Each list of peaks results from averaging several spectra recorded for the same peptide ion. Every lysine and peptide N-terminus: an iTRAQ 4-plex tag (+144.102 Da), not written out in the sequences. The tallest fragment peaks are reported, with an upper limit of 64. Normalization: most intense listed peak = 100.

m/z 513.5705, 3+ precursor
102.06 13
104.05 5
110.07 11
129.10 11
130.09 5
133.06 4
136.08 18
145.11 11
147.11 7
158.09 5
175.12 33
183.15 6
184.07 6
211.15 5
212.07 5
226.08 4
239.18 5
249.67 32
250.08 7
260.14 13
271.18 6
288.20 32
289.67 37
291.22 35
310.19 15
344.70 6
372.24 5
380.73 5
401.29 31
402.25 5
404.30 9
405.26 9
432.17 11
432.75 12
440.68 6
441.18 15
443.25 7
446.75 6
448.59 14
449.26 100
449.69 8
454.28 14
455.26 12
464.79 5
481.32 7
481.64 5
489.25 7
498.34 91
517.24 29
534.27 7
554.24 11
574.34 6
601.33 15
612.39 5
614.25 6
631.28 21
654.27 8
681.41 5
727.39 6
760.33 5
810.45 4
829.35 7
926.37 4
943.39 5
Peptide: DQENES[Phospho]NPLLR
Assignment confidence: very high
Other candidates: n/a
Calculated mass: 1537.6896 Da | Intensity explained: 43% | Cleavages seen: 9 of 10 | Order not shown by the fragments: Q2-E3
Ion assignments: y4 at 498.34, y1 at 175.12, y2 at 288.20, y4++ at 249.67, y3 at 401.29, b3 at 517.24, b4 at 631.28, immonium E at 102.06, b1 at 260.14, tag ion at 145.11, a3 at 489.25, b6-H3PO4 at 829.35, y4-NH3 at 481.32, b4-NH3 at 614.25, y2-NH3 at 271.18, b7-H3PO4 at 943.39, y1-NH3 at 158.09, b5 at 760.33, y5 at 612.39, y6-H3PO4 at 681.41, y7-H3PO4 at 810.45

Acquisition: The sample under study is from Plasmodium falciparum. Dissociation method: HCD.